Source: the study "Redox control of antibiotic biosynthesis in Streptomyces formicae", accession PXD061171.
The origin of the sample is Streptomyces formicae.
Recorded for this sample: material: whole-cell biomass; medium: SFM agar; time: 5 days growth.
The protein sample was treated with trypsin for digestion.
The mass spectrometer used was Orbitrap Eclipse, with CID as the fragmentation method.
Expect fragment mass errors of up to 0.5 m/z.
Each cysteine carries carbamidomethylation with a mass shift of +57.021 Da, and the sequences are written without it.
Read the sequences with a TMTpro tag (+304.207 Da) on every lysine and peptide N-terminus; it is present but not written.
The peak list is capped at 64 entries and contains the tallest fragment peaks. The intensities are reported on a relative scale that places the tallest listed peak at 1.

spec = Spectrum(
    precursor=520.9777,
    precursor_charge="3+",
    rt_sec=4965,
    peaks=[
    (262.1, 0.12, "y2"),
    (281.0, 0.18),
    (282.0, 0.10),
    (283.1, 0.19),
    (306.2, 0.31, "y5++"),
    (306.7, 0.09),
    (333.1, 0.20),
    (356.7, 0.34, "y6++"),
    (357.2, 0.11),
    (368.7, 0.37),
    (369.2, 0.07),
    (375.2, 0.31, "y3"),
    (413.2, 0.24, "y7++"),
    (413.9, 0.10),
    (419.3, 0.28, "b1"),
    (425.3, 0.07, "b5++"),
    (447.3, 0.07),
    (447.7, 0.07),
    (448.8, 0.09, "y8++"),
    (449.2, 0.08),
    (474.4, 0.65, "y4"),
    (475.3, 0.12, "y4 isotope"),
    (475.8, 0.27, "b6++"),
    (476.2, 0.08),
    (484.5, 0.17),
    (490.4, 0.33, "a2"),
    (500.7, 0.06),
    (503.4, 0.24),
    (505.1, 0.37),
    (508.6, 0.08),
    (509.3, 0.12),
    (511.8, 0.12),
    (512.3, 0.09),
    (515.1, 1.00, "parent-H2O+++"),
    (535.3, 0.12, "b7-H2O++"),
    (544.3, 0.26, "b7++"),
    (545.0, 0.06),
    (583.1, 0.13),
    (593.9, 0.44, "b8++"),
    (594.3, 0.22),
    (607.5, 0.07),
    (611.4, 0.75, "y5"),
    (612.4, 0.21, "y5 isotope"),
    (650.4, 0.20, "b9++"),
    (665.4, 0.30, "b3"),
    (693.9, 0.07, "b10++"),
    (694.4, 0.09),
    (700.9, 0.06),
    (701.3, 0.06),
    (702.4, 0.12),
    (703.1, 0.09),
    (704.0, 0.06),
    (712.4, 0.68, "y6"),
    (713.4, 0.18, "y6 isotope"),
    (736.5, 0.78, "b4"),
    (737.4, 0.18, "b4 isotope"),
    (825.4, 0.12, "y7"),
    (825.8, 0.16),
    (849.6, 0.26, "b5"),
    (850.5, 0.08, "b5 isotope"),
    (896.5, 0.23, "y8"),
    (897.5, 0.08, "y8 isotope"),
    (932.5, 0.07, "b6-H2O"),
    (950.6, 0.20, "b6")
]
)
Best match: NVFALTHVLSR
P(correct): 99%
Mods: only the fixed ones
Formula: C65[13C]7H118N18[15N]2O18
Theoretical neutral mass: 1559.9109 Da
Error: +0.3 ppm
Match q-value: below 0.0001
Source protein: Circadian input-output histidine kinase CikA (KY5_2675, A0A291Q895)
Neutral mass: 1559.911 Da
Order not fixed by the main ion series: V2-F3